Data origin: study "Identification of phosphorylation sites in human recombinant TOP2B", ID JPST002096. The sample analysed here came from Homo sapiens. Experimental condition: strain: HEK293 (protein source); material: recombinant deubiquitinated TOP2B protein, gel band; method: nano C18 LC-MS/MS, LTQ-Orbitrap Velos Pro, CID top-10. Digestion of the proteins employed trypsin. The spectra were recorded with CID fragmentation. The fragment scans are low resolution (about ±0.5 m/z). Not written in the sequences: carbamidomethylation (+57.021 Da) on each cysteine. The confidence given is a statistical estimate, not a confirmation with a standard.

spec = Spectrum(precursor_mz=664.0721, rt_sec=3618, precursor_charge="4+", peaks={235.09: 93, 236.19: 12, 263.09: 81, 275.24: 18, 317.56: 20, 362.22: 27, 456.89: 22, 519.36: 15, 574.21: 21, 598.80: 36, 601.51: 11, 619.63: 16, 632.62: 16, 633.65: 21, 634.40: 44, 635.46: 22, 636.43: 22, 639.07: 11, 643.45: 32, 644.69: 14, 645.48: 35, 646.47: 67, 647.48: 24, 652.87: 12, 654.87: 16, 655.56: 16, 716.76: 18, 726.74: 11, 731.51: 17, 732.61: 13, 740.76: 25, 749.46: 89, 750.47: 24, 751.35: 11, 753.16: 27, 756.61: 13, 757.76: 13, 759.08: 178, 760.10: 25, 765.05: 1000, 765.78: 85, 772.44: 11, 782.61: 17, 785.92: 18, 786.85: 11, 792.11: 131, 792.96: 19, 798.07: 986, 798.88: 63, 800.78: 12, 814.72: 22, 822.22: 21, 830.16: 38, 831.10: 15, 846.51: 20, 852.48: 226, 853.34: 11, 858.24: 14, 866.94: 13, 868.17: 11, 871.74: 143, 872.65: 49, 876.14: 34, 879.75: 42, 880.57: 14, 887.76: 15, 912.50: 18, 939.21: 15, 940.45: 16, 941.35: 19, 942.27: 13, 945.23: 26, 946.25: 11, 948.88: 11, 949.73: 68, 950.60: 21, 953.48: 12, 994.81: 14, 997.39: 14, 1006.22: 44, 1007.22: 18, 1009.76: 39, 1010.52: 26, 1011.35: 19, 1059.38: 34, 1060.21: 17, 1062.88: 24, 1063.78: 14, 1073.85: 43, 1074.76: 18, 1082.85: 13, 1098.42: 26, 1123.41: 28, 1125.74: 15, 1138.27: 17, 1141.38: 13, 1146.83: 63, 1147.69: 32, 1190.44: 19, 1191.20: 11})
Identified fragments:
235.09 → a2
263.09 → b2
362.22 → b3
634.40 → y5
635.46 → y5 iso1
643.45 → b6
759.08 → y20-H2O+++ or y20-NH3+++
765.05 → y20+++
792.11 → y21-H2O+++ or y21-NH3+++
798.07 → y21+++
852.48 → b16++
876.14 → y15++
1006.22 → y17++
1146.83 → y20++
Call: VYVPALIFGQLLTSSNYDDDEKK, carrying a calcium ion in place of two protons (+37.947 Da) at an undetermined site
Chance of being right: 0.90
Competing matches: none
From protein: DNA topoisomerase 2-beta (TOP2B, Q02880)
Taxon: Homo sapiens
Measured neutral mass: 2652.259 Da